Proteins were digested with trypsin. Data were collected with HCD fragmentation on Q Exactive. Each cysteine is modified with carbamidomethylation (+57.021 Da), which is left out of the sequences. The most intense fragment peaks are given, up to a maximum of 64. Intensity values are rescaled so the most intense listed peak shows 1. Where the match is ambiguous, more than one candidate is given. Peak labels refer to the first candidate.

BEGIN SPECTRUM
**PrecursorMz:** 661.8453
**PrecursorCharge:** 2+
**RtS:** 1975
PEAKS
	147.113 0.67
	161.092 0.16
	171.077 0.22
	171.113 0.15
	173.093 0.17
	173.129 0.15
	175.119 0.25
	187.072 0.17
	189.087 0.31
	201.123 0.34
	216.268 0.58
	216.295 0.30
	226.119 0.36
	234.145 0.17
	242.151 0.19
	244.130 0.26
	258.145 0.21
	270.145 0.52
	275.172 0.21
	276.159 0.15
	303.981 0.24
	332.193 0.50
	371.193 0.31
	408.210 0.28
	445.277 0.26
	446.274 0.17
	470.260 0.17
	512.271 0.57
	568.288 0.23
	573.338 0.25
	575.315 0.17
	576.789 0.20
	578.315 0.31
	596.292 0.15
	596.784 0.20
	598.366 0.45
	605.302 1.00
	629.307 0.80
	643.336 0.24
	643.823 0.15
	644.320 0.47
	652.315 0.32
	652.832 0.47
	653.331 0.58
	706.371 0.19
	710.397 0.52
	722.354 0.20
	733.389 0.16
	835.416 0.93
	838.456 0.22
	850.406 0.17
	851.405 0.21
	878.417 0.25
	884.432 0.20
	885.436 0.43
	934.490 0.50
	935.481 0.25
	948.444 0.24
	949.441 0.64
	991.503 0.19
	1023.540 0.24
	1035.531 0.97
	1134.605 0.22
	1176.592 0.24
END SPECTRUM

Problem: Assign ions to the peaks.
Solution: 147.113 is y1 | 161.092 is a2 | 171.077 is b2-H2O | 189.087 is b2 | 234.145 is y2 | 258.145 is int(GLS) | 270.145 is b3-H2O | 371.193 is b4-H2O | 408.210 is y4 | 470.260 is b5-H2O | 578.315 is y6 | 652.832 is precursor-H2O²⁺ | 653.331 is precursor-NH3²⁺ | 706.371 is y7 | 835.416 is y8 | 934.490 is y9 | 1035.531 is y10 | 1134.605 is y11

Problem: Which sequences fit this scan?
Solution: STVTVEQGLSSSK
Certainty: 0.99

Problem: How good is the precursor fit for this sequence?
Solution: m/z (calc) = 661.8435; error = +2.7 ppm.

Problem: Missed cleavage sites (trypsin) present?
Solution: No, none.

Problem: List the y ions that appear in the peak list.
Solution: y1, y2, y4, y6, y7, y8, y9, y10 and y11.